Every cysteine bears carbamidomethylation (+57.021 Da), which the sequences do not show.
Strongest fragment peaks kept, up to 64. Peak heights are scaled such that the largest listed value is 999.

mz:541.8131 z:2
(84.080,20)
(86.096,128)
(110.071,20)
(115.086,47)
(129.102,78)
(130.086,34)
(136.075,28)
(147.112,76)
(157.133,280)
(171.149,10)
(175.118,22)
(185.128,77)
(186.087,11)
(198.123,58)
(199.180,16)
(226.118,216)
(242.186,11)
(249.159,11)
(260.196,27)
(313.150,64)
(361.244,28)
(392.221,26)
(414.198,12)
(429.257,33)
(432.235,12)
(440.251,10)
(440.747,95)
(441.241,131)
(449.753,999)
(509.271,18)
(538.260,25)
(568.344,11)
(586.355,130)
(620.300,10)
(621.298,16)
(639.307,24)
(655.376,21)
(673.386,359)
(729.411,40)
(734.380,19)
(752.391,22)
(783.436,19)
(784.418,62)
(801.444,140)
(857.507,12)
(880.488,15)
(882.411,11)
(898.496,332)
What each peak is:
147.112	y1
260.196	y2
361.244	y3
586.355	y5
673.386	y6
801.444	y7
898.496	y8
449.753	y8++
185.128	b2
129.102	y1-H2O
130.086	y1-NH3
242.186	y2-H2O
568.344	y5-H2O
655.376	y6-H2O
783.436	y7-H2O
784.418	y7-NH3
392.221	y7-H2O++
880.488	y8-H2O
440.747	y8-H2O++
441.241	y8-NH3++
157.133	a2
198.123	internal PQ-CO
226.118	internal PQ
313.150	internal PQS
414.198	internal SPQT
440.251	internal PQTL
538.260	internal PQSPQ
639.307	internal PQSPQT
84.080	imm(K-NH3)
86.096	imm(L/I)
Proposed peptides:
1. ALPQSPQTLK [0.99]
Molecular formula: C48H83N13O15; Mass error: -1.4 ppm; Intensity explained: 91%; Protein match: Aspartate--tRNA ligase (aspS, A0A2D3NFK7); Location: 191-200; Protein's organism: Prevotella intermedia; Cleavage: one end was not made by the enzyme; Order not fixed by the main ion series: A1-L2, P6-Q7

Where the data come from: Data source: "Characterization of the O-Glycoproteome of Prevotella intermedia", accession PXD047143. Material from Prevotella intermedia ATCC 25611 = DSM 20706 was analysed. Sample conditions: strain: ATCC 25611. Cleavage enzyme: trypsin. The mass spectrometer was Orbitrap Fusion Lumos.